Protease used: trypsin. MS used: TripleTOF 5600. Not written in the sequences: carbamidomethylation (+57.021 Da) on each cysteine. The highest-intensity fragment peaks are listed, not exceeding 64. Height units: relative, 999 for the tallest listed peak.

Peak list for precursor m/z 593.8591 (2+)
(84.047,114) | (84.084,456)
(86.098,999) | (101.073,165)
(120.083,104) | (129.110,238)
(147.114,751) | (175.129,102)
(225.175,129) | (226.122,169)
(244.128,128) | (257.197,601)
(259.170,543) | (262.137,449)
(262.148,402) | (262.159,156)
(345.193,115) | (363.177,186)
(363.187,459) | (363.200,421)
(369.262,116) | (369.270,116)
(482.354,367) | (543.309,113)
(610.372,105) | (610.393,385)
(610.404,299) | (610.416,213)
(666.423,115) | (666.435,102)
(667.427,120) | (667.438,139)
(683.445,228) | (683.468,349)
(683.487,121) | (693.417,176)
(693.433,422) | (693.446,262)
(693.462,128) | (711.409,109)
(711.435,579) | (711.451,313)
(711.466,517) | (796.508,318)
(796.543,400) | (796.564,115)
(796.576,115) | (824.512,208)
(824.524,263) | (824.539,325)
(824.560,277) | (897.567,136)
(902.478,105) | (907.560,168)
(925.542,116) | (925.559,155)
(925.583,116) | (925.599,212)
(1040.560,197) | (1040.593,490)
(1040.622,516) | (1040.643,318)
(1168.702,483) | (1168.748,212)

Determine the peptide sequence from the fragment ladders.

Precursor m/z = 593.8591, charge = 2+, neutral mass = 1185.704 Da.

y series, C-terminal end first, starting from the mass of water plus a proton (19.018):
y1 147.114: +128.096 = K
y2 262.137: +115.023 = D
y3 363.187: +101.050 = T
Subtract the last y ion from the whole peptide (MH+): 823.52 = a stretch that the mass alone does not identify

From a start of one proton (1.007), the b ions read from the N-terminal end:
b ion 369.262: +368.255 = a stretch that the mass alone does not identify
b ion 482.354: +113.092 = L/I
b ion 610.404: +128.050 = Q
b ion 711.451: +101.047 = T
b ion 824.539: +113.088 = L/I
b ion 925.583: +101.044 = T
b ion 1040.622: +115.039 = D
Spacing between the final b ion and MH+ minus water: 128.08 = K

Partial sequence: {368.255}LQTLTDK. Each L may be isoleucine.

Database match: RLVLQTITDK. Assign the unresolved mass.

The gap of 368.255 is RLV, calculated 368.254.
Total: 1185.708 Da calculated, 1185.704 Da from the precursor.

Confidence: very high
Explained peaks: {"immonium L/I": 86.10, "y1+": 147.11, "y2-H2O+": 244.13, "y2+": 262.14, "y3+": 363.19, "b3+": 369.26, "b4+": 482.35, "b5+": 610.40, "b6-H2O+": 693.45, "b6+": 711.45, "a7+": 796.54, "b7+": 824.54, "b8-H2O+": 907.56, "b8+": 925.58, "b9+": 1040.62}